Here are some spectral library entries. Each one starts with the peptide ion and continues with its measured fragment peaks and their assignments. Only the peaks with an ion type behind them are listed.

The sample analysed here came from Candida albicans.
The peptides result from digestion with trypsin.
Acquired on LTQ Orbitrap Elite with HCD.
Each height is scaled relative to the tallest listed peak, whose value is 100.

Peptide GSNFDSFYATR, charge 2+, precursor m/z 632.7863
120.082, 100.0 (Imm-F)
136.077, 30.9 (Imm-Y)
175.120, 32.4 (y1)
510.270, 22.4 (y4)
657.340, 16.6 (y5)
744.372, 43.1 (y6)
859.400, 44.9 (y7)
1006.470, 17.5 (y8)
Chance of being right: 99%

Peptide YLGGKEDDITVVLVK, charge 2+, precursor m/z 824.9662
129.103, 100.0 (y1-H2O)
130.087, 27.9 (y1-NH3)
136.077, 99.1 (Imm-Y)
147.114, 81.3 (y1)
213.161, 13.3 (int(VL))
228.136, 19.2 (int(LGG))
246.183, 47.8 (y2)
249.161, 72.7 (a2)
277.156, 23.2 (b2)
359.267, 36.3 (y3)
458.337, 19.8 (y4)
537.764, 25.8 (b10-H2O^2)
546.765, 16.9 (b10^2)
587.296, 25.2 (b11-H2O^2)
686.891, 29.8 (y13^2)
743.434, 16.0 (y14^2)
878.387, 14.8 (b8)
1074.526, 16.3 (b10-H2O)
1092.519, 19.8 (b10)
1130.643, 20.2 (y10)
1191.591, 22.0 (b11)
1290.665, 17.4 (b12)
1372.778, 19.1 (y13)
Chance of being right: 99%

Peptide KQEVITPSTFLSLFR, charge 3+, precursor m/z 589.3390
101.072, 9.5 (Imm-Q)
102.056, 10.2 (Imm-E)
120.082, 100.0 (Imm-F)
173.130, 9.6 (int(LS-CO))
175.120, 25.4 (y1)
187.146, 10.1 (int(IT-CO))
201.124, 14.4 (int(LS))
215.141, 10.0 (int(IT))
240.136, 6.7 (b2-NH3)
305.162, 6.7 (y2-NH3)
485.276, 8.8 (b4)
522.308, 33.7 (y4)
598.358, 9.7 (b5)
635.392, 22.9 (y5)
699.411, 13.5 (b6)
782.467, 14.0 (y6)
883.513, 10.3 (y7)
970.535, 10.4 (y8)
1067.597, 9.6 (y9)
Chance of being right: 99%